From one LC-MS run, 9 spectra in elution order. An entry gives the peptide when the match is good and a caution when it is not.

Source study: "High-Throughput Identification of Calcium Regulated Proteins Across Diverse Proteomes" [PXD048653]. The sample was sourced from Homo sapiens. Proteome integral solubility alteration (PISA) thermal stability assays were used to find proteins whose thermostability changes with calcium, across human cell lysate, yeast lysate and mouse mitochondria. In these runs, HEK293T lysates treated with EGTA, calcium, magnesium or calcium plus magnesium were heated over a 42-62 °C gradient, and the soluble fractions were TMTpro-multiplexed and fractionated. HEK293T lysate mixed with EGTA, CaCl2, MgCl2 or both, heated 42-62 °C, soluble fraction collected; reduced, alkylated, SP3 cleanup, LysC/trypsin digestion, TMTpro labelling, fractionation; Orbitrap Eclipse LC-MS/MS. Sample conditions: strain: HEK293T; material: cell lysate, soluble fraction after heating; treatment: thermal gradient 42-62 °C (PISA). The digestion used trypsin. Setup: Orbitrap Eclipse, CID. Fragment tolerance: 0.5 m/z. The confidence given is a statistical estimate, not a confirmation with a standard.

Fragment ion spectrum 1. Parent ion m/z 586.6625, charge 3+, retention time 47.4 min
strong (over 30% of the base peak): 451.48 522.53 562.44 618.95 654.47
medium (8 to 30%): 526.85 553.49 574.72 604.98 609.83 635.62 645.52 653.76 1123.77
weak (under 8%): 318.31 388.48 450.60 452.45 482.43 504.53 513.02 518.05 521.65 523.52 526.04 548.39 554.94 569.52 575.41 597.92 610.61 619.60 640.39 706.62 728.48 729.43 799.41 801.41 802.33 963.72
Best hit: SDIHTEAVQAALAK(+304.21) (prob. 0.80)
Interpreted peaks: y1 = 451.48; y1 13C = 452.45; y2-H2O = 504.53; y2 = 522.53; y2 13C = 523.52; b10(2+) = 526.85; b11-H2O(2+) = 553.49; b11(2+) = 562.44; b12-H2O(2+) = 609.83; b12(2+) = 618.95; y3 = 635.62; b13-H2O(2+) = 645.52; y10(2+) = 653.76; b13(2+) = 654.47; y4 = 706.62; b11 = 1123.77

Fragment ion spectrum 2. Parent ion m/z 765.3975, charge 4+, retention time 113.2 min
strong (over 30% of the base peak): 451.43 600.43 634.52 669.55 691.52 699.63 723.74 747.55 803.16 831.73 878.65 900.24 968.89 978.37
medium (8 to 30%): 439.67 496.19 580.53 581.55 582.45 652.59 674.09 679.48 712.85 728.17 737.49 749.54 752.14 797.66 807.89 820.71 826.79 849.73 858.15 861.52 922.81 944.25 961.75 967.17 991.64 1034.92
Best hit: (+304.21)-AGSNMLLIGVHGPTTPC(+57.02)EEVSMK(+304.21) + a sodium ion in place of a proton (+21.982 Da) (site open) (prob. 0.90)
Interpreted peaks: y1 = 451.43; y2 = 582.45; y13(3+) = 600.43; b4 = 634.52; y3 = 669.55; b11(2+) = 699.63; b12(2+) = 728.17; a5 = 737.49; y11(2+) = 803.16; y12(2+) = 831.73; b6-NH3 = 861.52; b6 = 878.65; y13(2+) = 900.24; y15(2+) = 978.37; b7 = 991.64; y16(2+) = 1034.92

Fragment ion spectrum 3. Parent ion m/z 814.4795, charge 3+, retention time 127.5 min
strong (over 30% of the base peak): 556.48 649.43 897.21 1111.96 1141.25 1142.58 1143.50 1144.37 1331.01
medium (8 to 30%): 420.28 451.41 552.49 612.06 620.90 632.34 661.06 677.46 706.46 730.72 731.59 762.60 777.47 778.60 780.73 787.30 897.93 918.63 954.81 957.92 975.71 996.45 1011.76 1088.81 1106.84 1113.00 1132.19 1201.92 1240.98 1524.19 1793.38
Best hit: (+304.21)-DNN(+0.98)GVIGLLEPMK(+304.21)K(+304.21) (prob. 0.98)
Interpreted peaks: b1 = 420.28; y1 = 451.41; y4(2+) = 556.48; b3-NH3 = 632.34; b3 = 649.43; b4 = 706.46; y8(2+) = 762.60; y11(2+) = 897.21; b6 = 918.63; y12(2+) = 954.81; b7 = 975.71; b13(2+) = 996.45; y13(2+) = 1011.76; b8 = 1088.81; y4 = 1111.96; y4 13C = 1113.00; b9 = 1201.92; y5 = 1240.98; b10 = 1331.01; y8 = 1524.19; y11 = 1793.38

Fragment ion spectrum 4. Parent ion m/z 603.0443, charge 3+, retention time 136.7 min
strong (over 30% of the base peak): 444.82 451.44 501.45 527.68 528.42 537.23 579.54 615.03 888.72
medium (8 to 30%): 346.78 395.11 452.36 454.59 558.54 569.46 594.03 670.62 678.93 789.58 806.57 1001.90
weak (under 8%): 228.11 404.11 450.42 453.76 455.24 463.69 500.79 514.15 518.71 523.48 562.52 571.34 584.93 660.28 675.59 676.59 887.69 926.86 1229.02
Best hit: (+304.21)-LELEVINLQK(+304.21) (prob. 0.99)
Interpreted peaks: y3(2+) = 346.78; y4(2+) = 404.11; b5(2+) = 444.82; y1 = 451.44; y1 13C = 452.36; b6(2+) = 501.45; b7(2+) = 558.54; y2-NH3 = 562.52; y2 = 579.54; b8(2+) = 615.03; y3-NH3 = 675.59; b9(2+) = 678.93; b4 = 789.58; y4 = 806.57; b5 = 888.72; b8 = 1229.02

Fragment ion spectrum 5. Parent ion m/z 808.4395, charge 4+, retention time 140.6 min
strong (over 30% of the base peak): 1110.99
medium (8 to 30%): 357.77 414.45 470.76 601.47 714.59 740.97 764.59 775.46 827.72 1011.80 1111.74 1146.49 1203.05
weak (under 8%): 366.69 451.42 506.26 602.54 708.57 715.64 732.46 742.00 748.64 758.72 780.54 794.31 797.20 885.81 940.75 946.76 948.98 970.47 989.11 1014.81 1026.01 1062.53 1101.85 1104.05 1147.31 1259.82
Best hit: none found

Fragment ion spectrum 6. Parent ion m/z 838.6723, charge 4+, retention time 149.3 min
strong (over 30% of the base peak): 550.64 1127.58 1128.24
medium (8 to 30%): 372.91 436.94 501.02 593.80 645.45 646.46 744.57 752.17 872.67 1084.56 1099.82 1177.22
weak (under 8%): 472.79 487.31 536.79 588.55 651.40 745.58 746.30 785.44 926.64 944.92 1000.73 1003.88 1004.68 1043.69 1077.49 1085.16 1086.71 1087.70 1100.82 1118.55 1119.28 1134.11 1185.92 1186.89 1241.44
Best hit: (+304.21)-GGPEVQQVPAGERPLWFIC(+57.02)SGMGTQW(+3.99)R (prob. 0.35)
Interpreted peaks: b5(2+) = 372.91; b6(2+) = 436.94; b7(2+) = 501.02; b8(2+) = 550.64; b4 = 645.45; b4 13C = 646.46; y5 = 651.40; b5 = 744.57; b5 13C = 745.58; y19(3+) = 752.17; b6 = 872.67; y8 = 926.64; b7 = 1000.73; b16(2+) = 1003.88; b17(2+) = 1077.49; y9 = 1086.71; b8 = 1099.82; b8 13C = 1100.82; b18(2+) = 1134.11

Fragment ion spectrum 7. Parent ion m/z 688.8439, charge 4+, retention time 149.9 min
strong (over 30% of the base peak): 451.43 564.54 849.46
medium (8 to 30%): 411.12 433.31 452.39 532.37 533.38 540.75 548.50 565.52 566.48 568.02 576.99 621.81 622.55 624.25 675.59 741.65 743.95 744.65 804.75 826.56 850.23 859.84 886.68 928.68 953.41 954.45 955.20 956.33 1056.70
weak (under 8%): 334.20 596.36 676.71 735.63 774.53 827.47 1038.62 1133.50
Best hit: GFEVVYMTEPIDEYC(+57.02)VQQLK(+304.21) (prob. 0.99)
Interpreted peaks: b3 = 334.20; y4(2+) = 411.12; b4 = 433.31; y1 = 451.43; y1 13C = 452.39; b5 = 532.37; b5 13C = 533.38; y2 = 564.54; y2 13C = 565.52; y3-NH3 = 675.59; y9(2+) = 743.95; b7 = 826.56; y13-H2O(2+) = 955.20; b9-H2O = 1038.62; b9 = 1056.70

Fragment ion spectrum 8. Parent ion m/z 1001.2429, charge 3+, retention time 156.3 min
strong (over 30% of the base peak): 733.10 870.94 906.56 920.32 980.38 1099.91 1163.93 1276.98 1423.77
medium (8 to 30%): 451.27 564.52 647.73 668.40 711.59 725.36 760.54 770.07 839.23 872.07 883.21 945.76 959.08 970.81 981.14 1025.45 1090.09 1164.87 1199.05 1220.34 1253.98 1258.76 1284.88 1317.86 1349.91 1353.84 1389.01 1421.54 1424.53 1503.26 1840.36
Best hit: (+304.21)-EQIK(+304.21)LDEGW(+31.99)VPLEIM(+15.99)IK(+304.21) (prob. 0.85)
Interpreted peaks: y1 = 451.27; y2 = 564.52; b6(2+) = 668.40; y3 = 711.59; b7(2+) = 733.10; y10-H2O(2+) = 760.54; b9(2+) = 870.94; b10(2+) = 920.32; b12(2+) = 1025.45; b13(2+) = 1090.09; y7 or y14(2+) = 1163.93; y16(2+) = 1284.88; b6-H2O = 1317.86

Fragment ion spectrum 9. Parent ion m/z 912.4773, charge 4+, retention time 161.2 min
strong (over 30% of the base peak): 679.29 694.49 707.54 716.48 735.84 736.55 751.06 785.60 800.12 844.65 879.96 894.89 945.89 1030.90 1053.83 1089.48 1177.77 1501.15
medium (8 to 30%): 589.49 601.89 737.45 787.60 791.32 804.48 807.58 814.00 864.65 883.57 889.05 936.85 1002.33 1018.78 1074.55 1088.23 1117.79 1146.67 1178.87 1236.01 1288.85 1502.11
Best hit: (+304.21)-ELEQVC(+57.02)NPIISGLYQGAGGPGPGGFGAQ(-17.03)GPK(+304.21) (prob. 0.40)
Interpreted peaks: b7(2+) = 589.49; y10(2+) = 601.89; y12(2+) = 679.29; y13(2+) = 707.54; y4 = 716.48; y5 = 787.60; y16(2+) = 800.12; b4 = 804.48; y6 = 844.65; y18(2+) = 945.89; y19(2+) = 1002.33; y20(2+) = 1030.90; b16(2+) = 1053.83; b17(2+) = 1089.48; b18(2+) = 1117.79; b7 = 1177.77; b7 13C = 1178.87; y24(2+) = 1236.01; b10 = 1501.15; b10 13C = 1502.11